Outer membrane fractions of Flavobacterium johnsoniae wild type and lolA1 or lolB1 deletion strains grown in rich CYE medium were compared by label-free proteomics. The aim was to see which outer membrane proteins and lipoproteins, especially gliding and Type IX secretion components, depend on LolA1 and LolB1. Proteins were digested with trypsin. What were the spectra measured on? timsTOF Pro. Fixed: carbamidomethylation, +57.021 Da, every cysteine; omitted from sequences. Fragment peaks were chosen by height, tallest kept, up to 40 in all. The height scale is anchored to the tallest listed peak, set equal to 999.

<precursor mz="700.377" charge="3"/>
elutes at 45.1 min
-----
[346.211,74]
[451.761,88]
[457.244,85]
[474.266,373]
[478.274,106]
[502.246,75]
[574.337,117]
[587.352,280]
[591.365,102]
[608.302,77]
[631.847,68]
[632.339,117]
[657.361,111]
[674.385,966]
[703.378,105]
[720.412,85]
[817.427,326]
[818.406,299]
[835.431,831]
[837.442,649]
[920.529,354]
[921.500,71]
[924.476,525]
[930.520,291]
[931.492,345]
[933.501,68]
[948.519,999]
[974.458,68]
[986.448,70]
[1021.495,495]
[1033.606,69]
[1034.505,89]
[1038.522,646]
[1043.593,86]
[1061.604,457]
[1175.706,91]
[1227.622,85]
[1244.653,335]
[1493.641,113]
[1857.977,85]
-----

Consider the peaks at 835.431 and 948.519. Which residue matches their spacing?
The peaks are 113.088 apart, matching leucine or isoleucine (L/I) with residue mass 113.084.

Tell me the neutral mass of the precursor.
Multiplying (m/z − 1.00728) by 3 gives a neutral mass of 2098.109 Da.

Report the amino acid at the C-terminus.
Lysine, K.

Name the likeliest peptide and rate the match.
QLVHIEDLINSYSIQAQK (99%)

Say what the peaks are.
346.211 y3+ | 457.244 y4-NH3+ | 474.266 y4+ | 478.274 b4+ | 574.337 b5-NH3+ | 587.352 y5+ | 591.365 b5+ | 631.847 b11++ | 657.361 y6-NH3+ | 674.385 y6+ | 703.378 b6-NH3+ | 720.412 b6+ | 817.427 b7-H2O+ | 818.406 b7-NH3+ | 835.431 b7+ | 837.442 y7+ | 920.529 a8+ | 924.476 y8+ | 930.520 b8-H2O+ | 931.492 b8-NH3+ | 948.519 b8+ | 1021.495 y9-NH3+ | 1033.606 a9+ | 1038.522 y9+ | 1043.593 b9-H2O+ | 1061.604 b9+ | 1244.653 b11-H2O+ | 1857.977 y16+

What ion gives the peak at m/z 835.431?
The ion b7+ gives the peak at m/z 835.431; it corresponds to the first 7 residues (QLVHIED), charge 1+.

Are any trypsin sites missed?
Zero missed sites.

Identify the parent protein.
Outer membrane protein, cobalt-zinc-cadmium efflux system (SAMN05444388_1216, A0A1M5VY65), residues 150 to 167; it is shared, with other genes numbering 1.

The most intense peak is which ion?
mz=948.519; ion=b8+; description=the first 8 residues (QLVHIEDL), charge 1+